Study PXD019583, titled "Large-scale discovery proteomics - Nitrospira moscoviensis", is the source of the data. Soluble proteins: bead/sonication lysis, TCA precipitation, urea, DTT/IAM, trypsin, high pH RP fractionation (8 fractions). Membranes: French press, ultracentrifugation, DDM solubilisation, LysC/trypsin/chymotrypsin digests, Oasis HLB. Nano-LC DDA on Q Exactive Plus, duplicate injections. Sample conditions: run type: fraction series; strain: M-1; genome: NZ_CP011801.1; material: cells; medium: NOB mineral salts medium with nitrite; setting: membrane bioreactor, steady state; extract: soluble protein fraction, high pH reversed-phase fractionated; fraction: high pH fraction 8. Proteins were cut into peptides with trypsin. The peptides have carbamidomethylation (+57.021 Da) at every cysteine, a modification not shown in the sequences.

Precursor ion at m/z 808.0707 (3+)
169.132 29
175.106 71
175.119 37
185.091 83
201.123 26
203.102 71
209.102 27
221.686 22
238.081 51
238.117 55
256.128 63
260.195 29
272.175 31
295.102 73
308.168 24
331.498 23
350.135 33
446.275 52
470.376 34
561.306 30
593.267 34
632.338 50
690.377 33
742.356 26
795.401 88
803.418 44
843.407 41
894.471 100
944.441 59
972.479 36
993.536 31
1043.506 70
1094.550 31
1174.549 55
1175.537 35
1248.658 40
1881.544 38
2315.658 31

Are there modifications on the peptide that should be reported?
No.

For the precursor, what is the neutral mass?
The neutral mass is 2421.190 Da, from (m/z − 1.00728) × 3.

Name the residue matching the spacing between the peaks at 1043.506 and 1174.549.
Gap 131.043: methionine (M), residue mass 131.040.

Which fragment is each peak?
* 260.20 = y2 +LK
* 446.28 = y3 +W
* 561.31 = y4 +D
* 632.34 = y5 +A
* 795.40 = y6 +Y
* 894.47 = y7 +V
* 993.54 = y8 +V
* 1248.66 = y11 +PGT
* 203.10 = b2 +TT
* 944.44 = b9
* 1043.51 = b10 +V
* 1174.55 = b11 +M
* 185.09 = b2-H2O
* 175.11 = a2
* 201.12 = internal-TV
* 209.10 = internal-HA
* 238.12 = internal-PGT-H2O
* 256.13 = internal-PGT
* 308.17 = internal-HAV
* 350.14 = internal-YAD

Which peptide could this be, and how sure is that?
1. TTEGSFIHAVMPGTVVYADWLK: high

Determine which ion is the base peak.
The ion at m/z 894.471 is y7, corresponding to the last 7 residues (VYADWLK), charge 1+.

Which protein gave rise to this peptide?
Putative Murein hydrolase EnvC (NITMOv2_3559, A0A0K2GG90), residues 300 to 321.

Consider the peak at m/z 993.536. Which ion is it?
m/z 993.536 is assigned as y8, that is, the last 8 residues (VVYADWLK), charge 1+.

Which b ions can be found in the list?
b2, b9, b10 and b11.